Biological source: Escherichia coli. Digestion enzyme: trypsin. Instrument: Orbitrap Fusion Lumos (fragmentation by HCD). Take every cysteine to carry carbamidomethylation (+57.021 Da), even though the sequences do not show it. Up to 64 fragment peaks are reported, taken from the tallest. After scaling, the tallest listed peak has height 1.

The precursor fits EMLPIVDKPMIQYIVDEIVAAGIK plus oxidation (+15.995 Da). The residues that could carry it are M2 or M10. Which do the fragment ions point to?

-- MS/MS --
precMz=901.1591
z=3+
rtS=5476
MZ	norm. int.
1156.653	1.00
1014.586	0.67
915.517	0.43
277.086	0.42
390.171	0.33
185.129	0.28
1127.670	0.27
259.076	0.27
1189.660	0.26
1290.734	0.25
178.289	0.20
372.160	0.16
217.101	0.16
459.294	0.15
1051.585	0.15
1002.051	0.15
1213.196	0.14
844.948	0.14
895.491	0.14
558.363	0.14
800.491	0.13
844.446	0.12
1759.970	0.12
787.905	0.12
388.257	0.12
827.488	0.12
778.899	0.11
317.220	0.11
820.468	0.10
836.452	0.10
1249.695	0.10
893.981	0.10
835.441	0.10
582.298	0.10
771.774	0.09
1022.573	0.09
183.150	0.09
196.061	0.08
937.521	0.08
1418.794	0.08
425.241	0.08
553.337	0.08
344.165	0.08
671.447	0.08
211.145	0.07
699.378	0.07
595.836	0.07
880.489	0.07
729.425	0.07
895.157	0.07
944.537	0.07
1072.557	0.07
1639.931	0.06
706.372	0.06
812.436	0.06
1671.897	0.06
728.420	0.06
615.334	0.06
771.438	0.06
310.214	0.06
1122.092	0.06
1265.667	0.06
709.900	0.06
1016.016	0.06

The position is M2, as in EM[+15.9949]LPIVDKPMIQYIVDEIVAAGIK. What is seen for b2 at 277.086, b3 at 390.171 and y21²⁺ at 1156.653 fits M2 and does not fit M10.

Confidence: confident
Ions assigned: {"y3": 317.22, "y4": 388.26, "y5": 459.29, "y6": 558.36, "y7": 671.45, "y8": 800.49, "y9": 915.52, "y10": 1014.59, "y11": 1127.67, "y12": 1290.73, "y13": 1418.79, "y13²⁺": 709.90, "y16": 1759.97, "y16²⁺": 880.49, "y17²⁺": 944.54, "y18²⁺": 1002.05, "y19²⁺": 1051.59, "y21²⁺": 1156.65, "y21³⁺": 771.44, "y22²⁺": 1213.20, "b2": 277.09, "b3": 390.17, "b6": 699.38, "b12²⁺": 706.37, "b13²⁺": 787.91, "b14²⁺": 844.45, "b15²⁺": 893.98, "b17²⁺": 1016.02, "b18²⁺": 1072.56, "b19²⁺": 1122.09, "b2-H2O": 259.08, "b3-H2O": 372.16, "b5-H2O": 582.30, "b11-H2O": 1265.67, "b13-H2O²⁺": 778.90, "b14-H2O²⁺": 835.44, "precursor-H2O³⁺": 895.16, "precursor-NH3³⁺": 895.49, "int. LP-CO": 183.15, "int. LP": 211.15, "int. PIV": 310.21, "int. PIVD": 425.24, "int. PIVDK": 553.34, "y21³⁺ M+1": 771.77, "b14²⁺ M+1": 844.95}